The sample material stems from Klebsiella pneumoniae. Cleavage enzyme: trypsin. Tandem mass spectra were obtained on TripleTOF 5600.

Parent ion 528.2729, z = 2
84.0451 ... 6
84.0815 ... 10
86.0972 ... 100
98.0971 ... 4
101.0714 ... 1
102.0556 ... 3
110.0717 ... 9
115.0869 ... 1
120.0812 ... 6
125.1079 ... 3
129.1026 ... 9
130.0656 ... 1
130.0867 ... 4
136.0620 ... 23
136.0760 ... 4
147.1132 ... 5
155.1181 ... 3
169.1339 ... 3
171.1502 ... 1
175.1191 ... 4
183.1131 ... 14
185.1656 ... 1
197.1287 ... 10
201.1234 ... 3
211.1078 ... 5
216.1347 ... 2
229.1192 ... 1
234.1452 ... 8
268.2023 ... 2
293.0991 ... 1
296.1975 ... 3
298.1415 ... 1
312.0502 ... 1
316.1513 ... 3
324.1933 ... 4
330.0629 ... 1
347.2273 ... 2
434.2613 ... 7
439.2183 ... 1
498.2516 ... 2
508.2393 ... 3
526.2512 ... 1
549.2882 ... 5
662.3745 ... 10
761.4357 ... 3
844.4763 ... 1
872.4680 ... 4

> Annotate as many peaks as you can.
y1 (147.1132) | y2 (234.1452) | y3 (347.2273) | y4 (434.2613) | y5 (549.2882) | y6 (662.3745) | y7 (761.4357) | y1-H2O (129.1026) | y1-NH3 (130.0867) | y2-H2O (216.1347) | y8-H3PO4 (844.4763) | b2-H3PO4 (197.1287) | b3-H3PO4 (296.1975) | int. SL-H2O (183.1131) | int. SL (201.1234) | int. LD (229.1192) | int. LDS-H2O (298.1415) | int. LDS (316.1513) | Imm-K-NH3 (84.0815) | Imm-L/I (86.0972)

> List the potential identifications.
LT(ph)VLDSLSK (confident)

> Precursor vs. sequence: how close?
Theoretical m/z = 528.2728, thus error = +0.1 ppm.